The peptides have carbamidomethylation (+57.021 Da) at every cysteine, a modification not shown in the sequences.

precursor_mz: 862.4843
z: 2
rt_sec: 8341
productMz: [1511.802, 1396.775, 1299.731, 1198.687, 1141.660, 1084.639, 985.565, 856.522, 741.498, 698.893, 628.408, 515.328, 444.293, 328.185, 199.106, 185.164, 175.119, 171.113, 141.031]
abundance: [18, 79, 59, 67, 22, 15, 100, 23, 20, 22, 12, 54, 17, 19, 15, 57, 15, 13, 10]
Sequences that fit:
* LVDPTGGVEDLIAGVLR: 0.99
Modified residues: none; Calculated mass: 1722.9516 Da; Explained intensity: 98%; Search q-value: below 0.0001; Measured neutral mass: 1722.954 Da; Order not shown by the fragments: L1-V2, G14-L16
Marked peaks: y9 = 985.57 | y14 = 1396.78 | y12 = 1198.69 | y13 = 1299.73 | a2 = 185.16 | y5 = 515.33 | y8 = 856.52 | y14²⁺ = 698.89 | y11 = 1141.66 | y7 = 741.50 | b3 = 328.19 | y15 = 1511.80 | y4 = 444.29 | y10 = 1084.64 | int(PT) = 199.11 | y1 = 175.12 | int(PT-CO) = 171.11 | y6 = 628.41

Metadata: Sample source (organism): Microbacterium sp. Recorded for this sample: strain: Viu2A. The protease here was trypsin. The data come from Q Exactive HF.